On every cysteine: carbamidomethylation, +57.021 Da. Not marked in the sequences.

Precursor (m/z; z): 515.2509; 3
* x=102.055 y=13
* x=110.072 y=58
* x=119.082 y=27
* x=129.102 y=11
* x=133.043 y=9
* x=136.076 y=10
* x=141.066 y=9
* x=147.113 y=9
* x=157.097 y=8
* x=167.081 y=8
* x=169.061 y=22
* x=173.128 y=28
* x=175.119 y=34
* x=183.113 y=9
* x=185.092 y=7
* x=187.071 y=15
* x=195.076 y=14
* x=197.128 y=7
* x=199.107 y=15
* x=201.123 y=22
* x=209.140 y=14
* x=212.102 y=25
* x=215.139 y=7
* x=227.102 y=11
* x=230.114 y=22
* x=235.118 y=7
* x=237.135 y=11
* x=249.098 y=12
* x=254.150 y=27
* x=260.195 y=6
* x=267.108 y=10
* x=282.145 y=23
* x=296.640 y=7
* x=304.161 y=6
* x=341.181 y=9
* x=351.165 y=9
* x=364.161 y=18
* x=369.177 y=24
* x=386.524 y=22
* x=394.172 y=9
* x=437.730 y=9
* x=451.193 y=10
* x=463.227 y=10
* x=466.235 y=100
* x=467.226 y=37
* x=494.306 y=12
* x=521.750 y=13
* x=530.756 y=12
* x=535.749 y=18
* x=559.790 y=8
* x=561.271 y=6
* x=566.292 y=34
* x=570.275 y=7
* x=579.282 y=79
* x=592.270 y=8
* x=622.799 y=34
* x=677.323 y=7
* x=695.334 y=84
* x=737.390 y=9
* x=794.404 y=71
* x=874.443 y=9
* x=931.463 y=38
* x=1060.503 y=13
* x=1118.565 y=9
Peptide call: Q[Deamidated]GLSPEHVEVYER, 99%
Mods: deamidation on Q1
Molecular formula: C67H102N18O24
Bond coverage: 11 of 12
Organism: Homo sapiens
Measured neutral mass: 1542.731 Da
Matched peaks: 175.119 [y1], 304.161 [y2], 467.226 [y3], 566.292 [y4], 695.334 [y5], 794.404 [y6], 931.463 [y7], 466.235 [y7^2+], 1060.503 [y8], 530.756 [y8^2+], 579.282 [y9^2+], 622.799 [y10^2+], 187.071 [b2], 677.323 [y5-18], 521.750 [y8-18^2+], 570.275 [y9-18^2+], 169.061 [b2-18], 282.145 [b3-18], 369.177 [b4-18], 102.055 [a1], 157.097 [internal SP-28], 167.081 [internal SP-18], 173.128 [internal LS-28], 183.113 [internal LS-18], 185.092 [internal SP], 199.107 [internal PE-28], 201.123 [internal LS], 209.140 [internal HV-28], 227.102 [internal PE], 237.135 [internal HV], 249.098 [internal EH-18], 267.108 [internal EH], 364.161 [internal PEH], 451.193 [internal SPEH], 463.227 [internal PEHV], 592.270 [internal PEHVE], 110.072 [imm(H)], 136.076 [imm(Y)]

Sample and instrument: Sample: Homo sapiens. Sample details: material: ejaculated spermatozoa. Fragmentation mode: HCD.